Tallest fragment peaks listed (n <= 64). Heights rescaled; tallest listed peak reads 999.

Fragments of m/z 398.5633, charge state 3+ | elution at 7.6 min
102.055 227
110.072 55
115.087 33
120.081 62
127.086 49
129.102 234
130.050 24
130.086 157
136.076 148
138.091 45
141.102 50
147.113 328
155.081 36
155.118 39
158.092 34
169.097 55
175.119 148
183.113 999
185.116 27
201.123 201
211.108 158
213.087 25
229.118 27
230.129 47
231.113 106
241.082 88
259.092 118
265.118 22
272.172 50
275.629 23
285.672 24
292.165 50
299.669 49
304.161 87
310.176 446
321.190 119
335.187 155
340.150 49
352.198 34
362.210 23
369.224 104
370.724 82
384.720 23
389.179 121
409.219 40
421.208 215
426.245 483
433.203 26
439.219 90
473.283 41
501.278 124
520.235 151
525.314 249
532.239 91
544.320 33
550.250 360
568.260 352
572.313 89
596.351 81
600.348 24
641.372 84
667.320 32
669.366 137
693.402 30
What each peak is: 426.245 [y4] | 525.314 [y5] | 102.055 [imm E] | 335.187 [b6^2] | 175.119 [y1] | 669.366 [b6] | 501.278 [b4] | 369.224 [y3] | 641.372 [a6] | 596.351 [y6] | 272.172 [y2] | 299.669 [b5^2] | 473.283 [a4] | 409.219 [y4-NH3] | 158.092 [y1-NH3] | 352.198 [y3-NH3] | 693.402 [y7] | 185.116 [y3^2] | 384.720 [b7^2]
Proposed sequence: RKSEPAVGPPR, 0.99
Mods: none
Elemental formula: C51H88N18O15
Error: +0.3 ppm
Explained intensity: 27%
Cleavages seen: 7 of 10
Order taken from the database: R1-E4

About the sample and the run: The biological source of the sample is Homo sapiens. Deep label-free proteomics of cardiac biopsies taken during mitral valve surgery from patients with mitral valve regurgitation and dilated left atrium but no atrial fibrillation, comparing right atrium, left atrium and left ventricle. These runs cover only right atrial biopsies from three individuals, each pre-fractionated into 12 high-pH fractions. The sample: material: right atrium biopsy; clinical group: mitral valve regurgitation; fraction: 5. The proteins had been digested by trypsin. The mass spectrometer used was Q Exactive, with HCD as the fragmentation method.